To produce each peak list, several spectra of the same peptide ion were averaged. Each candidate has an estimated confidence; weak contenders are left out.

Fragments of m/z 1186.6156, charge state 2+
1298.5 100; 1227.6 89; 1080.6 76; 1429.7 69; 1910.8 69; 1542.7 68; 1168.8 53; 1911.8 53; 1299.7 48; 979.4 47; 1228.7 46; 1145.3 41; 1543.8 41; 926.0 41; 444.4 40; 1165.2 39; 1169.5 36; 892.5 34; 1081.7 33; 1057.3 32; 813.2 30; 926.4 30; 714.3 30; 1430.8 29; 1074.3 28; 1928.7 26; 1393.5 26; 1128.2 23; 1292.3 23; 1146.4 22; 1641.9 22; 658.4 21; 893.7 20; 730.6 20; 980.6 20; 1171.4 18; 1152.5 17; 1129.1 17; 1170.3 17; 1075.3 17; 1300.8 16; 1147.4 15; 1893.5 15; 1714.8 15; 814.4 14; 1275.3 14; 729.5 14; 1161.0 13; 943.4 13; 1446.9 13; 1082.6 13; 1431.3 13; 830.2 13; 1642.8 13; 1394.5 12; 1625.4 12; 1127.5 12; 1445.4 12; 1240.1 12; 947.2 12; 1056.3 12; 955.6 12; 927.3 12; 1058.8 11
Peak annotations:
y12 1298.5
y11 1227.6
y10 1080.6
y13 1429.7
b17-H2O 1910.8
y14 1542.7
b17-H2O M+1 1911.8
y12 M+1 1299.7
y9 979.4
y11 M+1 1228.7
b10 1145.3
y14 M+1 1543.8
y4 444.4
y8 892.5
y10 M+1 1081.7
b9-NH3 1057.3
b7-NH3 813.2
b8-NH3 926.4
b6-NH3 714.3
y13 M+1 1430.8
b9 1074.3
b17 1928.7
b12 1393.5
b11 1292.3
b10 M+1 1146.4
y15 1641.9
y6 658.4
y9 M+1 980.6
b9 M+1 1075.3
b15 1714.8
y7 729.5
b8 943.4
b7 830.2
y15 M+1 1642.8
b12 M+1 1394.5
b10-H2O 1127.5
b9-H2O 1056.3
b8-NH3 M+1 927.3
Leading candidate: QLMDNEVLMAFTSYATIILAK
Conf.: high
Mods: none; Chemical formula: C107H174N24O32S2; Theoretical neutral mass: 2371.2167 Da; Explained intensity: 73%; Bonds covered: 11 of 20

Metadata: Species sampled: Rattus norvegicus. Fragmentation by CID. Fragment m/z values are accurate only to about 0.5.